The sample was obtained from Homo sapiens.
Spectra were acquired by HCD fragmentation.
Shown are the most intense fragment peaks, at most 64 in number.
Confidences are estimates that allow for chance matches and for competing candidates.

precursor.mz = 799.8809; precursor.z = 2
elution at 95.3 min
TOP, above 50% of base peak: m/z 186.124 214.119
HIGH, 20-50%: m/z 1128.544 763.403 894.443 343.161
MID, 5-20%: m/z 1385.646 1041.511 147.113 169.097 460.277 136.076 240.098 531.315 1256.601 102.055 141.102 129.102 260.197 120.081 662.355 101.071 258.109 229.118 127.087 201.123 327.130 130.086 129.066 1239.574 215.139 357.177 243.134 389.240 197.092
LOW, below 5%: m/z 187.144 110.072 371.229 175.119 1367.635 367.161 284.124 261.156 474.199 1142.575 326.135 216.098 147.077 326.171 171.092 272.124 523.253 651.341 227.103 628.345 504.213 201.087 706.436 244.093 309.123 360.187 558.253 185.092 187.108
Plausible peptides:
1. NVEQSFMTMAAEIK, probability 0.99
PTMs: none; Calculated mass: 1597.7480 Da; Species: Homo sapiens
Fragment assignments: {"101.071": "Q immonium", "102.055": "E immonium", "120.081": "F immonium", "129.102": "y1-H2O", "130.086": "y1-NH3", "147.113": "y1", "186.124": "a2", "197.092": "b2-NH3", "201.087": "internal AE", "201.123": "internal VE-CO", "214.119": "b2", "215.139": "internal EI-CO", "216.098": "internal QS", "229.118": "internal VE", "240.098": "internal EQ-H2O", "243.134": "internal EI", "258.109": "internal EQ", "260.197": "y2", "272.124": "internal AAE", "326.135": "b3-NH3", "343.161": "b3", "357.177": "internal VEQ", "371.229": "y3-H2O", "389.240": "y3", "460.277": "y4", "531.315": "y5", "558.253": "b5", "662.355": "y6", "763.403": "y7", "894.443": "y8", "1041.511": "y9", "1128.544": "y10", "1239.574": "y11-NH3", "1256.601": "y11", "1367.635": "y12-H2O", "1385.646": "y12"}